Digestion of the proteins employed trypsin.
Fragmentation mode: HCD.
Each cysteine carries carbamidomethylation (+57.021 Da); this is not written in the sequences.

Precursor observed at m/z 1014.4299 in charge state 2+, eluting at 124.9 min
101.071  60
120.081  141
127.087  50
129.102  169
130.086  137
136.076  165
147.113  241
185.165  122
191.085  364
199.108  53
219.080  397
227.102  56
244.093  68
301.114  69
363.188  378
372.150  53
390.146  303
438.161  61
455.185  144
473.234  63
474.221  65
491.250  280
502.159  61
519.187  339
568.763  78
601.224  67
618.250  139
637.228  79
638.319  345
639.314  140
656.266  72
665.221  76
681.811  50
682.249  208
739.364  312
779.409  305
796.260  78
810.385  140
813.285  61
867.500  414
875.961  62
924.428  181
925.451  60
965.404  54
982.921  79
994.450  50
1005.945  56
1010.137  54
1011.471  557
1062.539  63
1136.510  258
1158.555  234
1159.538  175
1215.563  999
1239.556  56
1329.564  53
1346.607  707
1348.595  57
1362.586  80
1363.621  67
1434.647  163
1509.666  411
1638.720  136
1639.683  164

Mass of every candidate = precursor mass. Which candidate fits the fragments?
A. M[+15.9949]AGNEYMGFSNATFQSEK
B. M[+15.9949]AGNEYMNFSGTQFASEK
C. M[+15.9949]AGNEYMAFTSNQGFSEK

It is A, M[+15.9949]AGNEYMGFSNATFQSEK. How many b and y ions match? 18 for A, 12 for B and 11 for C.

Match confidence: 0.99
Fragment annotation: 1215.56 -> y11; 1346.61 -> y12; 1011.47 -> y9; 1509.67 -> y13; 219.08 -> b2; 363.19 -> y3; 191.09 -> a2; 638.32 -> y5; 519.19 -> b5; 739.36 -> y6; 390.15 -> b4; 491.25 -> y4; 147.11 -> y1; 1158.56 -> y10; 682.25 -> b6; 924.43 -> y8; 129.10 -> y1-18; 136.08 -> immonium Y; 120.08 -> immonium F; 810.39 -> y7; 618.25 -> b6-64; 130.09 -> y1-17; 1638.72 -> y14; 796.26 -> b7-17; 665.22 -> b6-17; 301.11 -> int(GNE); 244.09 -> int(NE); 474.22 -> y4-17; 473.23 -> y4-18; 502.16 -> b5-17; 813.29 -> b7; 101.07 -> immonium Q; 372.15 -> int(AGNE); 1329.56 -> y12-17; 994.45 -> y9-17